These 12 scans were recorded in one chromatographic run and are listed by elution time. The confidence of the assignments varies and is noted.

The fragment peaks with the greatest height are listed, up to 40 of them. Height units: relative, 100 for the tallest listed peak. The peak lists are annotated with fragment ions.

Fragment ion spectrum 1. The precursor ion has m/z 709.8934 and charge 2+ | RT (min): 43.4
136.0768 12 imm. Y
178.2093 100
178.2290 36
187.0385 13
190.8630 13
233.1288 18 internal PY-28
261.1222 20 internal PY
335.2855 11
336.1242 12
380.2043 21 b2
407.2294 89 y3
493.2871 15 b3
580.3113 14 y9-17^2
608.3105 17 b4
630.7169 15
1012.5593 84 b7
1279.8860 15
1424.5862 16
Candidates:
#1 K[GG]HLDKYIPYK (fairly confident, 90%)

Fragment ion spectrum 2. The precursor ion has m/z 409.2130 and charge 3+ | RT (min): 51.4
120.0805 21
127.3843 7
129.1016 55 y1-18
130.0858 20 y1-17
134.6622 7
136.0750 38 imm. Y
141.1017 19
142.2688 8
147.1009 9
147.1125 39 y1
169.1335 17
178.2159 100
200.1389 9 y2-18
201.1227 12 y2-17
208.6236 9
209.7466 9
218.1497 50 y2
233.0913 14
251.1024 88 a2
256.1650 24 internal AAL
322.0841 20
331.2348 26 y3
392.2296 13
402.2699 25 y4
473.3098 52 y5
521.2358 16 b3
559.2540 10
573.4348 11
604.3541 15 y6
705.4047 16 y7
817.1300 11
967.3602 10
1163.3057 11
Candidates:
#1 DYK[GG]TMAALAK (confident, 99%)

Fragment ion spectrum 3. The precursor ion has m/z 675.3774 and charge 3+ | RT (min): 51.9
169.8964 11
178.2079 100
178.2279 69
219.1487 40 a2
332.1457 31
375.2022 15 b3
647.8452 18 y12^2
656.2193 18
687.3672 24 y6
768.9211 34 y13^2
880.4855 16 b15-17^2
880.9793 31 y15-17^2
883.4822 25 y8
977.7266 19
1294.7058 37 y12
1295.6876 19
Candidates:
#1 FVQLK[GG]PGEKPVPVDQTK (fairly confident, 90%)

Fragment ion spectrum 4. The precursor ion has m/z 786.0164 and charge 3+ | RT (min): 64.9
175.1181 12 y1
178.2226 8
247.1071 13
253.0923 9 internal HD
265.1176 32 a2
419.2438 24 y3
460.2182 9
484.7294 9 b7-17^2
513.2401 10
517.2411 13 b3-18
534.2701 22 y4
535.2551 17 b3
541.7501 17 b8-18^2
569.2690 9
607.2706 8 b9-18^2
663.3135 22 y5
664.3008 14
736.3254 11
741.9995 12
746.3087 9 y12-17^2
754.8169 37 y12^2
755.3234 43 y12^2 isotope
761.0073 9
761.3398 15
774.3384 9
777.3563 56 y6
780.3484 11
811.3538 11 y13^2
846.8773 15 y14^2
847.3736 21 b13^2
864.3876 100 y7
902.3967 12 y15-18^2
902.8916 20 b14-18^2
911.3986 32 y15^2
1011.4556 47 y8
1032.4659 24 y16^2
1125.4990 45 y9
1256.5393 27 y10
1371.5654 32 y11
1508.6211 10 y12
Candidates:
#1 EYK[GG]EAIHDMNFSNEDMIR (confident, 99%)

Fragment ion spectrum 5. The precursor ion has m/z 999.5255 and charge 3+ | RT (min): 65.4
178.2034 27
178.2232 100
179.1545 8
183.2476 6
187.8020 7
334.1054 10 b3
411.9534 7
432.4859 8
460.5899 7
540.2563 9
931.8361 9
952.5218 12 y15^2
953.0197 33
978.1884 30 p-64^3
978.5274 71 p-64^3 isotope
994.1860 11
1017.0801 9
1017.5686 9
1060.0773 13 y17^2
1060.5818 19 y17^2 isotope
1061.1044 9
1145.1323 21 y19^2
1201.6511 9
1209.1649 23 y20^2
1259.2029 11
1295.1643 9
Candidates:
#1 GM[Oxidation]EFVQGLSKPGRPHQWVFPK[GG]DVVK (doubtful, 25%)
#2 GM[Oxidation]EFVQGLSK[GG]PGRPHQWVFPKDVVK (doubtful, 20%)
#3 GM[Oxidation]EFVQGLSKPGRPHQWVFPKDVVK[GG] (doubtful, 10%)
The peaks do not settle the modification site.

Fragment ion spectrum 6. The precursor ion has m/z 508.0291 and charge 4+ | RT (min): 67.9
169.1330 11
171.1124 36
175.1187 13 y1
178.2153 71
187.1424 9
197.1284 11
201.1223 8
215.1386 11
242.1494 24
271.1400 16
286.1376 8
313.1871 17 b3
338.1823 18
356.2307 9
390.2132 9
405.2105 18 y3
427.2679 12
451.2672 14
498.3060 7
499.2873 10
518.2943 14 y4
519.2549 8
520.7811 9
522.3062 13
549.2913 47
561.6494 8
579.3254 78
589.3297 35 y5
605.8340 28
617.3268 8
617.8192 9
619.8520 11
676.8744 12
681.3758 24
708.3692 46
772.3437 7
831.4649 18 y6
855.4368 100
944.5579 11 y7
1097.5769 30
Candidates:
#1 SKPVTEGTGDIIK[GG]ALTER (fairly confident, 90%)

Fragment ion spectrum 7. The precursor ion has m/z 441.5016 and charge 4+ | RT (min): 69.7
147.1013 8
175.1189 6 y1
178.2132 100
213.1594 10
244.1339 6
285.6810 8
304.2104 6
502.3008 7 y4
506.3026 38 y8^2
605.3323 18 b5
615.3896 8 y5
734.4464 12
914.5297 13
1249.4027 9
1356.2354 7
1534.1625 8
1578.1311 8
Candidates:
#1 KFESLFPGK[GG]LEVVR (fairly confident, 90%)

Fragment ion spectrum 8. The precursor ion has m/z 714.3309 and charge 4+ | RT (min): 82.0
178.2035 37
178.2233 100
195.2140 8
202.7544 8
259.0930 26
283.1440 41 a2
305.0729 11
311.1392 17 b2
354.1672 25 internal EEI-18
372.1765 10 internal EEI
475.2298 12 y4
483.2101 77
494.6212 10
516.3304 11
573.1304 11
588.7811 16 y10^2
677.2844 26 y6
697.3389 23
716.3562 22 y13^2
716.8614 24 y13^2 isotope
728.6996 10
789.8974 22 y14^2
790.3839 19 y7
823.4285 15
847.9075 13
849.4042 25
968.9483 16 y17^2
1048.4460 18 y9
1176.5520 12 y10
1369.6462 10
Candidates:
#1 YFFK[GG]SMDQDFGVVKEEISDDNAR (fairly confident, 90%)

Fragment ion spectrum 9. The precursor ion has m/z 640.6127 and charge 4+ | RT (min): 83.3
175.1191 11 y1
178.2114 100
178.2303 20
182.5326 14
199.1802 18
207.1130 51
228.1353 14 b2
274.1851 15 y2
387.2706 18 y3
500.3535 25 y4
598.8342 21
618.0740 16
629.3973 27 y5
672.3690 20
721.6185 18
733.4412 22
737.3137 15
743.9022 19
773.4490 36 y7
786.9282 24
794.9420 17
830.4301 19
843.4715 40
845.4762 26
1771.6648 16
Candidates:
#1 VQDASK[GG]LTPLHLAVQAGSEIIVR (fairly confident, 90%)

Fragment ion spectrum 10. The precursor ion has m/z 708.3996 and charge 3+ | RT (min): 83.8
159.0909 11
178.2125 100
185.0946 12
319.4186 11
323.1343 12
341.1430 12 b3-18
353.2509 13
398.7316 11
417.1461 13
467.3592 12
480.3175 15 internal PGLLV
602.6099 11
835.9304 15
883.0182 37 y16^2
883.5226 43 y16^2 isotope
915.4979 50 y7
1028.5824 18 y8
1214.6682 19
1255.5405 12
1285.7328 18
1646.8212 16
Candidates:
#1 ETQPGLLVASVLGLQK[GG]NNK (leaning, 80%)
#2 ETQPGLLVASVLGLQKNNK[GG] (doubtful, 10%)
The peaks do not settle the modification site.

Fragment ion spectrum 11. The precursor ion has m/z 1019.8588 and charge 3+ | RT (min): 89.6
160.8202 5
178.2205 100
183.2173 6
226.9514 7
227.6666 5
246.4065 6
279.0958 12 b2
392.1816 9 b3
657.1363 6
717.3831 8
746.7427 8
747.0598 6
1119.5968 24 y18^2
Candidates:
#1 DYILEGEPGK[GG]VSNLQYLHSYLTYIK (tentative, 55%)
#2 DYILEGEPGKVSNLQYLHSYLTYIK[GG] (doubtful, 5%)
The peaks do not settle the modification site.

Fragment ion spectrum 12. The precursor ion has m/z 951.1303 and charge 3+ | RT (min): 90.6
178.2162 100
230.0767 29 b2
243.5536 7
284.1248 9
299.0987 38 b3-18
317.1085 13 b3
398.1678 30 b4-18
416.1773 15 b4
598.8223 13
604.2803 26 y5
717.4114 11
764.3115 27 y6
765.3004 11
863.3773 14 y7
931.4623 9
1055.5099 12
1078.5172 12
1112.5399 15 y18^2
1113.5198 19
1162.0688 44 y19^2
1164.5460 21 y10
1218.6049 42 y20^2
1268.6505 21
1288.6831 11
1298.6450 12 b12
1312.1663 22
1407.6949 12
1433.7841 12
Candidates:
#1 NDSVIVDTFHGLFK[GG]STLVC[Carbamidomethyl]PEC[Carbamidomethyl]AK (fairly confident, 90%)

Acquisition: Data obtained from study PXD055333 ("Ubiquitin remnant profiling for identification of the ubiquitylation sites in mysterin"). Sample: Homo sapiens. Sample details: strain: HEK293T; material: cells; genotype: mysterin wild type overexpression; extract: K-ε-GG ubiquitin remnant peptide enrichment. The digestion used trypsin. Acquired on Orbitrap Fusion Lumos with HCD.